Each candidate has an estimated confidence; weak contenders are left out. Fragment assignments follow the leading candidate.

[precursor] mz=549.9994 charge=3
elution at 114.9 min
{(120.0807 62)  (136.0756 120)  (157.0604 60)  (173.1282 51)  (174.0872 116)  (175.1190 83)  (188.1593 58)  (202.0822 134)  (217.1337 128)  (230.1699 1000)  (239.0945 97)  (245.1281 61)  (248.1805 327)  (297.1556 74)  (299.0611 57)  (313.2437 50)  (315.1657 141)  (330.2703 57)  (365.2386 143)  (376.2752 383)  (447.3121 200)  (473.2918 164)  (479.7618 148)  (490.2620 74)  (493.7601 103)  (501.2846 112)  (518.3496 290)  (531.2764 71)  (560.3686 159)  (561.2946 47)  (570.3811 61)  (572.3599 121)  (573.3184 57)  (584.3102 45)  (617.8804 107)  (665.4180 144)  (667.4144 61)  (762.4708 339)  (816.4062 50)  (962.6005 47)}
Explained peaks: {"376.2752": "y1", "447.3121": "y2", "518.3496": "y3", "665.4180": "y4", "762.4708": "y5", "560.3686": "y6^2+", "617.8804": "y7^2+", "667.4144": "y8^2+", "202.0822": "b2", "315.1657": "b3", "297.1556": "b3-18", "174.0872": "a2", "572.3599": "int(VDK(+229.16))", "120.0807": "imm. F", "230.1699": "intact tag"}
Best hit: NSLVDK(+229.16)PFAAK(+229.16) 0.99
Monoisotopic mass: 1646.9761 Da | Intensity explained: 59% | Organism: Homo sapiens

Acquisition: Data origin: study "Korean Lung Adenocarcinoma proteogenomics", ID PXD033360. In terms of species, the sample is from Homo sapiens. Conditions of this sample: material: lung tissue; clinical group: never-smoker lung adenocarcinoma without EGFR or ALK alteration; extract: tryptic peptides, high-pH reversed-phase fraction, global proteome; fraction: 5. Peptides were produced with trypsin as the protease. The instrument was Q Exactive, and the fragmentation method was HCD.